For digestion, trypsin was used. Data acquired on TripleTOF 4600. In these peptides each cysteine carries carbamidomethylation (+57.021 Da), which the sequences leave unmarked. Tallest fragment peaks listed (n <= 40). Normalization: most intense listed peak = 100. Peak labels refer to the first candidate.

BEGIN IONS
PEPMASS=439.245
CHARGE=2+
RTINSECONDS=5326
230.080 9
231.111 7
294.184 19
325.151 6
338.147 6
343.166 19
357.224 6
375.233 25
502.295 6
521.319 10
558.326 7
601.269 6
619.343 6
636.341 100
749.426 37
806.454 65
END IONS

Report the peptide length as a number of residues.
Its length is 8 residues.

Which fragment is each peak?
294.184 = y2+ +FK; 636.341 = y5+ +DNL; 749.426 = y6+ +I; 806.454 = y7+ +G

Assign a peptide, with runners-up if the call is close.
1. AGIDNLFK, probability 0.98

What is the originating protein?
Mitochondrial import inner membrane translocase subunit TIM50 (timm50.S, A0A1L8F409), residues 189 to 196.